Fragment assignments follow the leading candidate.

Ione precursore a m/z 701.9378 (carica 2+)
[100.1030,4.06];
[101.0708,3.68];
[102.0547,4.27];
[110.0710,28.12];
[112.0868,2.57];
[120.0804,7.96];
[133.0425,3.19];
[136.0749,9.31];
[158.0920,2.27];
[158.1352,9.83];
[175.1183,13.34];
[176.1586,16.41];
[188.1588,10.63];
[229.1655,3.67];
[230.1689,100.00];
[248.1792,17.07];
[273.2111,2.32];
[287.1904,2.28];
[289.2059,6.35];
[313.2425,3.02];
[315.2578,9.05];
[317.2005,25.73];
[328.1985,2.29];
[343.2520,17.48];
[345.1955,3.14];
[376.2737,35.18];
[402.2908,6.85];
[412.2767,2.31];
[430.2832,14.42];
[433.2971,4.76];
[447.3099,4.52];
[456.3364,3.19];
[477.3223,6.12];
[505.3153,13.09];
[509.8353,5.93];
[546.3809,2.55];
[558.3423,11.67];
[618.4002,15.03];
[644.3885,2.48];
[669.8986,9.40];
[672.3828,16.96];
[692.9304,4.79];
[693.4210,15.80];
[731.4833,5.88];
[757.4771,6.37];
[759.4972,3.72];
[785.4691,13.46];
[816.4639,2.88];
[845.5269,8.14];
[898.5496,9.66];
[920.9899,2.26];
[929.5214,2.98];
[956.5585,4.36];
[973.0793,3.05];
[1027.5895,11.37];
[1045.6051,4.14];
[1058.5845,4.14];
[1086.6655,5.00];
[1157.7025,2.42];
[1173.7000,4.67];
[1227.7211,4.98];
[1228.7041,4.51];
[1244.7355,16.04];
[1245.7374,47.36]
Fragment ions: 376.2737 y1 +K[+229.1629], 505.3153 y2 +E, 618.4002 y3 +L, 731.4833 y4 +L, 845.5269 y5 +N, 1086.6655 y7 +IQ, 317.2005 b1 +[+229.1629]-S, 430.2832 b2 +I, 558.3423 b3 +Q, 672.3828 b4 +N, 785.4691 b5 +L, 898.5496 b6 +L, 1027.5895 b7 +E, 956.5585 y6-NH3, 412.2767 b2-H2O, 289.2059 a1, 402.2908 a2, 644.3885 a4, 757.4771 a5, 692.9304 p-H2O 2+, 693.4210 p-NH3 2+, 101.0708 imm Q, 102.0547 imm E, 230.1689 intact tag
Assignment: [+229.1629]-SIQNLLEK[+229.1629]
P(correct): 99%
Other contenders: none
Modified residues: a TMT 6/10/11-plex tag on the N-terminus and a TMT 6/10/11-plex tag on K8 | Chemical formula: C57[13C]8H113N13[15N]2O18 | Matched intensity: 53% | Bond coverage: 7 of 7 | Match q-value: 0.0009 | Protein: Uncharacterized protein (NEMVEDRAFT_v1g114899, A7SE54) | Protein positions: 238-245 | Order not fixed by the main ion series: none

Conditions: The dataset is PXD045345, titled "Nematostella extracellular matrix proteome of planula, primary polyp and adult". Material from Nematostella vectensis was analysed. Experimental condition: material: decellularized mesoglea (extracellular matrix). Proteins were proteolysed with trypsin. The instrument in this experiment was Q Exactive.